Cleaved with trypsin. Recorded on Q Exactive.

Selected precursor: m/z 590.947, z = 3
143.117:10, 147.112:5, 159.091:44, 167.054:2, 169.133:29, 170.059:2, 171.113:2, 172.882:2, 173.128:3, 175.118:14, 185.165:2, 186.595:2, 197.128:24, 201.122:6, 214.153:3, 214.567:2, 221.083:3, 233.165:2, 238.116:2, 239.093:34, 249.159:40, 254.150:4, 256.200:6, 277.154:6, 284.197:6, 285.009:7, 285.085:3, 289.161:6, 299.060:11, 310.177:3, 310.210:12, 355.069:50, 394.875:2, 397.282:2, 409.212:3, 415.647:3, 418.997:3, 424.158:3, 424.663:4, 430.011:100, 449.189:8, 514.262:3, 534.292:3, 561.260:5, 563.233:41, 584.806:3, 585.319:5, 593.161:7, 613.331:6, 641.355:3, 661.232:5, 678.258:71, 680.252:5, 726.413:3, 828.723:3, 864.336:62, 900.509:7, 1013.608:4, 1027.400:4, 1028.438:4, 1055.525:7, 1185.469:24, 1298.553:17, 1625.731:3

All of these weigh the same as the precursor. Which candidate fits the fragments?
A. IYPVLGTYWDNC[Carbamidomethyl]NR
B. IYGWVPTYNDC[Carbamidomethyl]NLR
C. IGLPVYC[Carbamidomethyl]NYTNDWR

IYPVLGTYWDNC[Carbamidomethyl]NR, labeled A.

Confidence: 99%
Fragment matches:
678.26 → y5
864.34 → y6
159.09 → imm. W
563.23 → y4
249.16 → a2
169.13 → int PV-28
1185.47 → y9
197.13 → int PV
1298.55 → y10
175.12 → y1
310.21 → int PVL
143.12 → int LG-28
449.19 → y3
289.16 → y2
277.15 → b2
661.23 → y5-17
1027.40 → y7
726.41 → b7-18
424.16 → y6-17^2
171.11 → int LG